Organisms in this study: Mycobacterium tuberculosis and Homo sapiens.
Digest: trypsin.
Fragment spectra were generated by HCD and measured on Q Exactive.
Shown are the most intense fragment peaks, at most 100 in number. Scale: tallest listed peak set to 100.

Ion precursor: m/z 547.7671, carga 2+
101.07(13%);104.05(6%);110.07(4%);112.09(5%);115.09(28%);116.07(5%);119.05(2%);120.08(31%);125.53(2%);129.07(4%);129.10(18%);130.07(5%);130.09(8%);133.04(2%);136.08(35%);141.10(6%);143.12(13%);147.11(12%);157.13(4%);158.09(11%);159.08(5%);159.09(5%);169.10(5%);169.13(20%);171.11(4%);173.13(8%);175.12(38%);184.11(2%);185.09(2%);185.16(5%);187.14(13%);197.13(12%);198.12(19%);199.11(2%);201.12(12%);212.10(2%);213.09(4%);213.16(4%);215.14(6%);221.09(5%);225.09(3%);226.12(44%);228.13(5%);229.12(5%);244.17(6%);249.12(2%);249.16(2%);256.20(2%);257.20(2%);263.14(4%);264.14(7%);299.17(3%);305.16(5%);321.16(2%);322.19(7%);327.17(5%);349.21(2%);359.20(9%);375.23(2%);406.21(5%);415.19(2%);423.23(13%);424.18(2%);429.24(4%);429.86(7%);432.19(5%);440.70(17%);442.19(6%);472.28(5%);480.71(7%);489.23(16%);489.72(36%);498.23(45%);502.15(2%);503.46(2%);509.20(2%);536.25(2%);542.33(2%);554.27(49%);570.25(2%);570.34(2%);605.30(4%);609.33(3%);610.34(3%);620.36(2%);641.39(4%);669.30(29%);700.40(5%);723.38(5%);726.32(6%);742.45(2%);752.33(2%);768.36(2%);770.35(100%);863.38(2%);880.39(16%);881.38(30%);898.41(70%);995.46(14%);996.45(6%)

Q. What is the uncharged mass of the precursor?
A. 1093.520 Da, found by subtracting 1.00728 from the m/z and multiplying the difference by 2.

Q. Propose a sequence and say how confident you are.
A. VPQTDMTFR
Posterior probability: 99%
Runners-up: none in contention

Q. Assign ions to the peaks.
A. {"175.12": "y(1)", "322.19": "y(2)", "423.23": "y(3)", "554.27": "y(4)", "669.30": "y(5)", "770.35": "y(6)", "898.41": "y(7)", "995.46": "y(8)", "498.23": "y(8)++", "197.13": "b(2)", "158.09": "y(1)-NH3", "305.16": "y(2)-NH3", "406.21": "y(3)-NH3", "752.33": "y(6)-H2O", "880.39": "y(7)-H2O", "881.38": "y(7)-NH3", "440.70": "y(7)-H2O++", "489.23": "y(8)-H2O++", "489.72": "y(8)-NH3++", "169.13": "a(2)", "198.12": "int. PQ-CO", "226.12": "int. PQ", "249.12": "int. TF", "327.17": "int. PQT", "442.19": "int. PQTD", "101.07": "imm Q", "104.05": "imm M", "112.09": "imm R-NH3", "120.08": "imm F"}